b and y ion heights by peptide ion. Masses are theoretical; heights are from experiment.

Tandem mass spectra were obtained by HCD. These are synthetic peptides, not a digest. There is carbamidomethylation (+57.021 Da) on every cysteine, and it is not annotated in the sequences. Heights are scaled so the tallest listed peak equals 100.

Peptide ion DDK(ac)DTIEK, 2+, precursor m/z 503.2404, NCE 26
147.113: 47 = y1;
231.061: 28 = b2;
276.155: 41 = y2;
388.213: 42 = y6^2;
389.239: 15 = y3;
401.167: 36 = b3;
445.727: 31 = y7^2;
490.287: 34 = y4;
516.194: 8 = b4;
605.314: 100 = y5;
617.241: 12 = b5;
730.325: 4 = b6;
775.420: 73 = y6;
859.368: 5 = b7;
890.447: 5 = y7

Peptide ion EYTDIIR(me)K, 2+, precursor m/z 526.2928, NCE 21
147.113: 10 = y1;
293.113: 39 = b2;
317.230: 16 = y2;
380.240: 49 = y6^2;
394.161: 5 = b3;
430.314: 32 = y3;
461.771: 32 = y7^2;
509.188: 13 = b4;
543.398: 35 = y4;
622.272: 13 = b5;
658.425: 38 = y5;
759.472: 100 = y6;
905.473: 14 = b7

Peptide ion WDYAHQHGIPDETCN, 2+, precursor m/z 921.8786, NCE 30
133.061: 3 = y1;
293.091: 40 = y2;
302.114: 14 = b2;
394.139: 19 = y3;
465.177: 6 = b3;
498.210: 5 = b8^2;
523.182: 3 = y4;
536.214: 3 = b4;
554.752: 6 = b9^2;
660.791: 6 = b11^2;
673.273: 10 = b5;
725.313: 13 = b12^2;
735.261: 88 = y6;
771.326: 5 = y13^2;
775.837: 7 = b13^2;
801.331: 21 = b6;
828.839: 3 = y14^2;
848.345: 5 = y7;
855.852: 6 = b14^2;
905.367: 4 = y8;
938.390: 18 = b7;
995.412: 38 = b8;
1108.496: 100 = b9;
1307.543: 4 = y11;
1320.576: 9 = b11;
1449.618: 7 = b12

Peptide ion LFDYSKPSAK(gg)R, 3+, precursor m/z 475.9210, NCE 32
175.119: 4 = y1;
261.160: 6 = b2;
336.693: 8 = y5^2;
376.187: 1 = b3;
400.741: 6 = y6^2;
417.257: 2 = y2;
444.257: 5 = y7^2;
488.294: 2 = y3;
525.788: 11 = y8^2;
575.326: 6 = y4;
583.302: 27 = y9^2;
656.836: 17 = y10^2;
672.379: 100 = y5;
800.474: 6 = y6;
887.506: 10 = y7;
1050.569: 1 = y8

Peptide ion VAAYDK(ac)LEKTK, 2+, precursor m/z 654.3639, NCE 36
147.113: 16 = y1;
171.113: 100 = b2;
242.150: 36 = b3;
248.160: 25 = y2;
376.255: 32 = y3;
394.747: 5 = y6^2;
452.261: 10 = y7^2;
505.298: 29 = y4;
520.240: 15 = b5;
533.793: 31 = y8^2;
569.311: 26 = y9^2;
604.830: 20 = y10^2;
618.382: 27 = y5;
788.488: 35 = y6;
903.515: 63 = y7;
1066.578: 39 = y8;
1137.615: 39 = y9;
1161.615: 1 = b10;
1208.652: 17 = y10

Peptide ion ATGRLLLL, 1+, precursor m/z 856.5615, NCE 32
173.092: 19 = b2;
245.186: 14 = y2;
386.215: 100 = b4;
499.299: 28 = b5;
612.383: 39 = b6;
627.455: 11 = y5;
684.477: 17 = y6;
725.467: 86 = b7

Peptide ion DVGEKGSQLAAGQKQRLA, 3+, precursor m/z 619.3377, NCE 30
203.139: 3 = y2;
215.103: 51 = b2;
272.124: 23 = b3;
308.200: 7 = y5^2;
359.240: 11 = y3;
372.230: 4 = y6^2;
400.741: 30 = y7^2;
436.259: 31 = y8^2;
457.733: 24 = b9^2;
471.778: 26 = y9^2;
487.299: 31 = y4;
493.251: 17 = b10^2;
528.320: 10 = y10^2;
586.283: 3 = b6;
592.349: 4 = y11^2;
615.394: 34 = y5;
635.865: 11 = y12^2;
664.376: 100 = y13^2;
673.315: 4 = b7;
728.423: 66 = y14^2;
743.452: 13 = y6;
749.386: 3 = b15^2;
792.944: 10 = y15^2;
800.474: 54 = y7;
821.455: 99 = y16^2;
871.511: 47 = y8;
914.458: 13 = b9;
942.548: 26 = y9;
985.495: 7 = b10;
1055.632: 4 = y10;
1113.553: 3 = b12;
1241.612: 1 = b13

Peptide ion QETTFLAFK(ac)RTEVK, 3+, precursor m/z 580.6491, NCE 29
147.113: 18 = y1;
246.181: 26 = y2;
258.108: 8 = b2;
401.743: 1 = y6^2;
475.277: 17 = y7^2;
510.795: 47 = y8^2;
567.338: 89 = y9^2;
632.373: 5 = y5;
640.872: 100 = y10^2;
691.396: 55 = y11^2;
741.919: 79 = y12^2;
802.478: 5 = y6;
806.441: 14 = y13^2;
949.547: 9 = y7;
1020.584: 15 = y8;
1133.668: 3 = y9;
1280.736: 1 = y10

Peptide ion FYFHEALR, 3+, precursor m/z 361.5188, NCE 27
175.119: 10 = y1;
288.203: 3 = y2;
311.139: 4 = b2;
313.174: 100 = y5^2;
359.240: 18 = y3;
386.709: 38 = y6^2;
468.240: 21 = y7^2;
488.283: 53 = y4;
625.342: 36 = y5;
772.410: 5 = y6

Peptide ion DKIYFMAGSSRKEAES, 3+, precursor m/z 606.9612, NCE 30
106.050: 4 = y1;
244.129: 35 = b2;
357.213: 25 = b3;
475.731: 3 = y9^2;
511.249: 6 = y10^2;
520.277: 5 = b4;
563.267: 5 = y5;
576.769: 21 = y11^2;
650.304: 36 = y12^2;
667.345: 6 = b5;
731.835: 100 = y13^2;
757.377: 2 = b13^2;
788.377: 61 = y14^2;
792.896: 1 = b14^2;
798.385: 3 = b6;
806.400: 2 = y7;
857.417: 2 = b15^2;
869.423: 1 = b7;
893.432: 4 = y8;
950.454: 15 = y9;
1021.491: 14 = y10;
1152.531: 9 = y11;
1299.600: 3 = y12

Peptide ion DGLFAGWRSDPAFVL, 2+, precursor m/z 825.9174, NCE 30
132.102: 8 = y1;
173.056: 6 = b2;
231.170: 79 = y2;
286.140: 84 = b3;
378.239: 5 = y3;
433.208: 21 = b4;
504.245: 17 = b5;
546.329: 11 = y5;
553.257: 12 = b10^2;
561.267: 5 = b6;
601.783: 22 = b11^2;
609.817: 2 = y11^2;
637.302: 43 = b12^2;
710.836: 23 = b13^2;
747.346: 3 = b7;
760.370: 5 = b14^2;
903.447: 10 = b8;
904.489: 10 = y8;
990.479: 11 = b9;
1090.568: 8 = y9;
1105.506: 74 = b10;
1147.589: 34 = y10;
1202.559: 4 = b11;
1218.627: 29 = y11;
1273.596: 100 = b12;
1365.695: 12 = y12;
1420.664: 79 = b13;
1519.733: 3 = b14

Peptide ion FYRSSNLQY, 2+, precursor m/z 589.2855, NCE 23
182.081: 39 = y1;
310.140: 25 = y2;
311.139: 6 = b2;
378.177: 7 = b6^2;
423.224: 5 = y3;
434.719: 37 = b7^2;
467.240: 7 = b3;
498.749: 62 = b8^2;
755.347: 58 = b6;
867.432: 7 = y7;
868.431: 100 = b7;
996.490: 69 = b8